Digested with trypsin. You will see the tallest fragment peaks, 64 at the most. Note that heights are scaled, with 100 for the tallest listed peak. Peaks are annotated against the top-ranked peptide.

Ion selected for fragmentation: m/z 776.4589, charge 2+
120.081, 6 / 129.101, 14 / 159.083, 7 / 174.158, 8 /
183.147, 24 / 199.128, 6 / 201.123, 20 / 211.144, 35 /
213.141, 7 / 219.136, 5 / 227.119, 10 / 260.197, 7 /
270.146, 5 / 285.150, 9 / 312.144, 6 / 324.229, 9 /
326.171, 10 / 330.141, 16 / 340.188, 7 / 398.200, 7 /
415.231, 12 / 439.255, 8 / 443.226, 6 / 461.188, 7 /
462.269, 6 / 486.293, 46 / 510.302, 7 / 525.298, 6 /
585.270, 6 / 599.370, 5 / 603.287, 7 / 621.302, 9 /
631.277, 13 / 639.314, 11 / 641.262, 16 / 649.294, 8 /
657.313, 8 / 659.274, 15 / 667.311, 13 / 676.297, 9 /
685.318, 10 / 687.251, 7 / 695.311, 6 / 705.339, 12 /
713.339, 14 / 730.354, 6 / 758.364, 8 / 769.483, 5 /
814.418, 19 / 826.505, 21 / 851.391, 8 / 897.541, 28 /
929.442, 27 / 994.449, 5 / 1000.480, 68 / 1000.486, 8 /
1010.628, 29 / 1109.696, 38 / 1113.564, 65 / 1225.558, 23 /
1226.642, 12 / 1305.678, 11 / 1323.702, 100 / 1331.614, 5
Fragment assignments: y2 +IK at 260.197; y4 +PE at 486.293; y7 +GIL at 769.483; y8 +G at 826.505; y9 +A at 897.541; y10 +I at 1010.628; y11 +V at 1109.696; b4 at 330.141; b5 +I at 443.226; y1-H2O at 129.101; a5 at 415.231; internal ILP at 324.229; internal LPE at 340.188
Proposed peptides:
* SANGIVIAGGILPEIK: very strong, 99%
Calculated monoisotopic mass: 1550.9032 Da; Neutral mass: 1550.903 Da